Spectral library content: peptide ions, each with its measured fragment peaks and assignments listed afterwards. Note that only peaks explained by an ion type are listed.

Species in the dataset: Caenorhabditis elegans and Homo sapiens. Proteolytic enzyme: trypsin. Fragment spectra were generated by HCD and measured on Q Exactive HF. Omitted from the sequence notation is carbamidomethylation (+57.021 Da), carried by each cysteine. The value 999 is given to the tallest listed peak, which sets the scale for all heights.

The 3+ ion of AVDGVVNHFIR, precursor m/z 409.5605
86.10 288 immonium L/I
110.07 124 immonium H
120.08 232 immonium F
129.10 309 int(GV-CO)
143.12 999 a2
145.06 25 int(DG-CO)
157.10 48 int(GV)
158.09 30 y1-NH3
171.11 196 b2
173.06 86 int(DG)
175.12 270 y1
187.11 24 int(VD-CO)
215.10 32 int(VD)
252.11 46 int(NH)
272.12 233 int(VDG)
286.67 81 y4++
288.20 125 y2
335.18 36 y5-NH3++
343.69 84 y5++
351.17 40 int(VNH)
384.71 65 y6-NH3++
393.22 96 y6++
399.18 31 int(NHF)
435.27 240 y3
471.27 70 y8++
528.78 69 y9++
572.33 157 y4
669.35 54 y5-NH3
686.37 281 y5
768.42 48 y6-NH3
785.44 270 y6
Probability: 0.99

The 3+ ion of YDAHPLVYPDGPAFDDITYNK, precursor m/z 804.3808
226.12 475 int(GPA)
261.16 602 y2
270.11 706 int(PDG)
341.15 726 int(DGPA)
424.22 414 y3
459.20 377 a4
487.19 671 b4
525.27 656 y4
697.33 381 b6
753.38 456 y6
796.40 999 b7
868.41 570 y7
959.47 988 b8
1015.48 848 y8
1086.51 412 y9
1228.57 500 b11
Probability: 0.99

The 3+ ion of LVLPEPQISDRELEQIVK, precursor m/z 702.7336
147.11 183 y1
183.15 68 int(LP-CO)
185.17 920 a2
199.11 282 int(PE-CO)
201.12 66 int(IS)
211.14 84 int(LP)
213.16 895 b2
226.12 140 int(PQ)
227.10 304 int(PE)
228.17 31 y2-H2O
246.18 214 y2
326.24 47 b3
339.20 55 int(PQI)
340.19 52 int(LPE)
359.27 70 y3
487.33 47 y4
541.26 35 int(PQISD)
565.30 29 int(PEPQI)
594.32 74 y15+++
608.83 35 y10++
665.38 58 y11++
729.41 36 y12++
769.42 45 y13-NH3++
777.93 999 y13++
833.45 60 y14-H2O++
842.45 100 y14++
882.47 33 y15-NH3++
890.98 578 y15++
947.52 162 y16++
1014.60 46 y8
1216.65 54 y10
1554.85 77 y13
Probability: 0.99